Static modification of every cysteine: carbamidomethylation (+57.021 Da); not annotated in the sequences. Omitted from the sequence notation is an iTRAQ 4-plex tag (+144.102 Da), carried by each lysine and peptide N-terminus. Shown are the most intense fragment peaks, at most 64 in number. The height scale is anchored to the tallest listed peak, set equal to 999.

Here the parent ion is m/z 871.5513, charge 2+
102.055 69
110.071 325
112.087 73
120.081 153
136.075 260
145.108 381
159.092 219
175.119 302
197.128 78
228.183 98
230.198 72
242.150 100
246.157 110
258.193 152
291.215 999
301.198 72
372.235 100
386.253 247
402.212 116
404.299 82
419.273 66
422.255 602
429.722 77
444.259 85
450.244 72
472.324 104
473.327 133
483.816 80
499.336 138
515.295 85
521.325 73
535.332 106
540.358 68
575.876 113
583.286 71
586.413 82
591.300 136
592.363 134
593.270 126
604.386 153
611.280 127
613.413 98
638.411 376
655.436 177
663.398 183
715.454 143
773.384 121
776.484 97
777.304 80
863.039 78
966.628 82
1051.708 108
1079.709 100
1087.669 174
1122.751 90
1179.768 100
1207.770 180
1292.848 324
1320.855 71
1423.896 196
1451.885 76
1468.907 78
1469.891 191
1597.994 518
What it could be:
  LQLRPTLIAGIMK | 0.99
PTMs: only the fixed ones
Chemical formula: C74[13C]6H144N20[15N]2O18S
Calculated mass: 1741.0892 Da
Share of listed intensity explained: 55%
Source protein: Glutathione S-transferase kappa 1 (Gstk1, Q9DCM2)
Measured neutral mass: 1741.088 Da
Peak assignments:
102.055 69 unassigned
110.071 325 unassigned
112.087 73 immonium R-NH3
120.081 153 unassigned
136.075 260 unassigned
145.108 381 tag ion
159.092 219 unassigned
175.119 302 unassigned
197.128 78 unassigned
228.183 98 unassigned
230.198 72 a1
242.150 100 internal QL
246.157 110 unassigned
258.193 152 b1
291.215 999 y1
301.198 72 unassigned
372.235 100 unassigned
386.253 247 b2
402.212 116 unassigned
404.299 82 unassigned
419.273 66 unassigned
422.255 602 y2
429.722 77 unassigned
444.259 85 unassigned
450.244 72 unassigned
472.324 104 unassigned
473.327 133 unassigned
483.816 80 b7++
499.336 138 b3
515.295 85 unassigned
521.325 73 unassigned
535.332 106 unassigned
540.358 68 b8++
575.876 113 b9++
583.286 71 unassigned
586.413 82 unassigned
591.300 136 unassigned
592.363 134 y4
593.270 126 unassigned
604.386 153 b10++
611.280 127 unassigned
613.413 98 unassigned
638.411 376 b4-NH3
655.436 177 b4
663.398 183 y5
715.454 143 unassigned
773.384 121 unassigned
776.484 97 y6
777.304 80 unassigned
863.039 78 precursor-NH3++
966.628 82 b7
1051.708 108 a8
1079.709 100 b8
1087.669 174 y9
1122.751 90 unassigned
1179.768 100 a10
1207.770 180 b10
1292.848 324 a11
1320.855 71 b11
1423.896 196 a12
1451.885 76 b12
1468.907 78 unassigned
1469.891 191 unassigned
1597.994 518 unassigned

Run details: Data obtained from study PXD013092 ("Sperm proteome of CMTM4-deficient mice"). Organism: Mus musculus. Conditions of this sample: material: sperm; itraq mix: Cmtm4 knockout and wild type. Protease: trypsin. Note that the instrument was Q Exactive.